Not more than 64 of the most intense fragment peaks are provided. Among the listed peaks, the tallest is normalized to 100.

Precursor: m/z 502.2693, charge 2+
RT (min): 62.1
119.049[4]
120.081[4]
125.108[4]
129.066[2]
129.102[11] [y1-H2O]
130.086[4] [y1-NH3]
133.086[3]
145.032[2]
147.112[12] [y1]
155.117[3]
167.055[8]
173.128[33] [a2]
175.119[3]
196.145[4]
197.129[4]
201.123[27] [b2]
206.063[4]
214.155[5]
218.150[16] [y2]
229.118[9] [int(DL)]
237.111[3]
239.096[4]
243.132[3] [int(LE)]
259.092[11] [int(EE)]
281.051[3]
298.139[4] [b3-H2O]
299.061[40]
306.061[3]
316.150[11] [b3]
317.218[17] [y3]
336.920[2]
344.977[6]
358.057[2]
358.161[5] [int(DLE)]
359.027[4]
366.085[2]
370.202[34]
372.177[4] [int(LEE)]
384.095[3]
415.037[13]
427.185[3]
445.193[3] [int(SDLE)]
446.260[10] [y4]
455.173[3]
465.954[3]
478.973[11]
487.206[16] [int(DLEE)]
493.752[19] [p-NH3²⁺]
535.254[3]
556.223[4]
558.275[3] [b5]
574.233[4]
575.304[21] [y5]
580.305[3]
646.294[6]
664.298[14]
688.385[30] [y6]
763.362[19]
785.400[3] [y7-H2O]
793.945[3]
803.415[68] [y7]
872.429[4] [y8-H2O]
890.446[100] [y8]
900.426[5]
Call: LSDLEEVAK
Probability: 99%
Mods: none | Formula: C43H74N10O17 | Theoretical neutral mass: 1002.5233 Da | Bonds covered: 8 of 8 | Source protein: Cilia- and flagella-associated protein 45 (CFAP45, Q9UL16) | Position in protein: 162-170 | Residues whose order the peaks leave open: none

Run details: The sample derives from Homo sapiens. The digestion used trypsin. These are HCD spectra.